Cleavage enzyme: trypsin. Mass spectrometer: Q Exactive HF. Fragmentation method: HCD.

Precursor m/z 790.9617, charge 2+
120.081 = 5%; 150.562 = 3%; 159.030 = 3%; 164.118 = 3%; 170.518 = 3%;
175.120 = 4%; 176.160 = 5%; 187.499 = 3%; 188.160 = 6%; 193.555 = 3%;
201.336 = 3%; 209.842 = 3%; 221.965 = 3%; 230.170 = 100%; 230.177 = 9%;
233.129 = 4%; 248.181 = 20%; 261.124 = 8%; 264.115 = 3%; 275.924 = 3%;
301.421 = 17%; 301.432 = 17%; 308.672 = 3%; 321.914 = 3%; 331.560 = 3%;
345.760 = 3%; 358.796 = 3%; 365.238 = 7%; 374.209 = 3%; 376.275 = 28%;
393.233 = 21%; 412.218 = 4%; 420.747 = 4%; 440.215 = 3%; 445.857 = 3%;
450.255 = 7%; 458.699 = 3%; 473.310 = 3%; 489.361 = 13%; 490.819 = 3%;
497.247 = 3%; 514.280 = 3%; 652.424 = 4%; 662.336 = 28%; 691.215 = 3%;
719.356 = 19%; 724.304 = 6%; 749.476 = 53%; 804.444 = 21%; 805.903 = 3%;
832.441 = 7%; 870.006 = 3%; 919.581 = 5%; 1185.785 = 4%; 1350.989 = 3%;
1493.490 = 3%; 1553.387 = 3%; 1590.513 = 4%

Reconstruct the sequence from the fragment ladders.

The precursor ion (m/z 790.9617, charge 2+) has a neutral mass of 1579.909 Da.

For the y series, read from the C-terminus and start from water plus a proton (19.018):
y1 376.275: +357.257 = K(+229.16)
y2 489.361: +113.086 = L/I
y3 652.424: +163.063 = Y
y4 749.476: +97.052 = P
y6 919.581: +170.105 = a gap that fits A + V, or G + L/I (order open)
Last y ion to MH+: 661.34 = residues not identified by this step

For the b series, read from the N-terminus and start from a proton (1.007):
b1 393.233: +392.226 = Y with the terminal +229.16
b2 450.255: +57.022 = G
b4 662.336: +212.081 = a gap that fits D + P (order open)
b5 719.356: +57.020 = G
b6 832.441: +113.085 = L/I

Sequence with mass gaps: [TMT6plex]-YG[212.081 Da]GLPYLK[TMT6plex]. Each L may be isoleucine.

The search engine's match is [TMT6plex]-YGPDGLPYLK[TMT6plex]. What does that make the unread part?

Gap 212.081 -> PD (212.080)
The peptide's calculated mass is 1579.902 Da.

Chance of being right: 0.99
Peak assignments: 230.170 is tag ion | 365.238 is a1 | 374.209 is internal-LPY | 376.275 is y1 | 393.233 is b1 | 450.255 is b2 | 489.361 is y2 | 652.424 is y3 | 662.336 is b4 | 719.356 is b5 | 749.476 is y4 | 804.444 is a6 | 832.441 is b6 | 919.581 is y6